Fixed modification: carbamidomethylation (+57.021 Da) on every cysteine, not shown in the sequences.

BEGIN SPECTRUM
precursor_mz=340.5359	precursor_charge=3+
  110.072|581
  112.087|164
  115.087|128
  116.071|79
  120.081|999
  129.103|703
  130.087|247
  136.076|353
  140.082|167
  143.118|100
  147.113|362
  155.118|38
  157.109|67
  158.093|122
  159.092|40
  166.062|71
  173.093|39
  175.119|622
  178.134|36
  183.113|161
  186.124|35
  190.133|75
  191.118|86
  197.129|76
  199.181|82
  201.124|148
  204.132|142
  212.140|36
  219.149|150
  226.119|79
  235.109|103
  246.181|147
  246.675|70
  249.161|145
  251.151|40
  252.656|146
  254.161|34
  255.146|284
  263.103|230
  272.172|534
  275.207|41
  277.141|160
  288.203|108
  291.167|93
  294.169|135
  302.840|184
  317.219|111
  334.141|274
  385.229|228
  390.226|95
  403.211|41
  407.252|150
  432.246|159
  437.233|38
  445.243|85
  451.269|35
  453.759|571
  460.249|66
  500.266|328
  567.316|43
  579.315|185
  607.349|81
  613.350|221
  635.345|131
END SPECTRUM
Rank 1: LHRLPMPR (0.99)
Mods: none
Elemental formula: C45H78N16O9S
Theoretical neutral mass: 1018.5858 Da
Precursor mass error: +0.0 ppm
Backbone bonds with an ion: 7 of 7
From protein: Translation initiation factor RLI1 (NCU03061, Q7SD02)
Protein positions: 94-101
Protein's organism: Neurospora crassa
Observed mass: 1018.586 Da
Matched peaks:
- imm. H, 110.072
- imm. R-NH3, 112.087
- y1-H2O, 157.109
- y1-NH3, 158.093
- y1, 175.119
- b3++, 204.132
- b2, 251.151
- y2-H2O, 254.161
- y2-NH3, 255.146
- y2, 272.172
- y7+++, 302.840
- y6++, 385.229
- b3-NH3, 390.226
- y3, 403.211
- b3, 407.252
- y7-NH3++, 445.243
- y7++, 453.759
- y4, 500.266
- y5, 613.350

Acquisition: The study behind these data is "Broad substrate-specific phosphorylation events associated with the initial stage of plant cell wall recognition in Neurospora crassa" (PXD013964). Sample: Neurospora crassa. Recorded for this sample: strain: FGSC 2489; genotype: wild type; medium: Vogel's salts, pre-grown on 2% sucrose; treatment: D-galacturonic acid + L-rhamnose; dose: 1 mM each; time: 2 minute. Protease: trypsin. Tandem mass spectra were obtained on Q Exactive.